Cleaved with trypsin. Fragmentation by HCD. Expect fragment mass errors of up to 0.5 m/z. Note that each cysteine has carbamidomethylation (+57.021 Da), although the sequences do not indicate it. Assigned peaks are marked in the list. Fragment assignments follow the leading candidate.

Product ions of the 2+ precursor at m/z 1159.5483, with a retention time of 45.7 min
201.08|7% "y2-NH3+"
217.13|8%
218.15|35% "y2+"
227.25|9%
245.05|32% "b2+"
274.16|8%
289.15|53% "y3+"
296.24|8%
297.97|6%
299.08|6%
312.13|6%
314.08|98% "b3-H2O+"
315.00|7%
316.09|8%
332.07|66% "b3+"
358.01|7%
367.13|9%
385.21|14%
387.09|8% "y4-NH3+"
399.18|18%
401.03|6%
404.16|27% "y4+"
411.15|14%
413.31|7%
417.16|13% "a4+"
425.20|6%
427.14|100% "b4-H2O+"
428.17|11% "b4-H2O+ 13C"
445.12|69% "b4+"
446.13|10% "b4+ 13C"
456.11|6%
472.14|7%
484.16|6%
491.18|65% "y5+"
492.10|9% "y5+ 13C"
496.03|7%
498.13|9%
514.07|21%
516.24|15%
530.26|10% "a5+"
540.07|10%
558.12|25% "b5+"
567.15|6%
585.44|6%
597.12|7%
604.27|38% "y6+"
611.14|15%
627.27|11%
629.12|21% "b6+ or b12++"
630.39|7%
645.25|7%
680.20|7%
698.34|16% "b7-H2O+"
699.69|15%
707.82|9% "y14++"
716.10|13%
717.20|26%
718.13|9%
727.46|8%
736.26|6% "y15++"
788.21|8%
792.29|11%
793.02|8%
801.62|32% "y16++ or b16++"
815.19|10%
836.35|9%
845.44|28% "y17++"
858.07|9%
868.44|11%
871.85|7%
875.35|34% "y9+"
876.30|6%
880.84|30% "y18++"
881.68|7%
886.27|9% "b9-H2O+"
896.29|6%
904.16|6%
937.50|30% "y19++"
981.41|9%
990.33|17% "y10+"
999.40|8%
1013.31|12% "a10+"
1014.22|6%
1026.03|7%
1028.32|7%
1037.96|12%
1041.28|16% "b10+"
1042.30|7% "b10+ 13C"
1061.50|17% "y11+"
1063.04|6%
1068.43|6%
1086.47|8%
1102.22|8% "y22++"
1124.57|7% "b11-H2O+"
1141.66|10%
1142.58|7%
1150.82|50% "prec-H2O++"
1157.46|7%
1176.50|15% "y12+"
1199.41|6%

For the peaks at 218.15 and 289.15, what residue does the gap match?
The separation is 71.00, consistent with alanine (A) at residue mass 71.04.

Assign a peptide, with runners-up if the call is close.
DESIIASMGHTDADSALLSDAAK, 0.99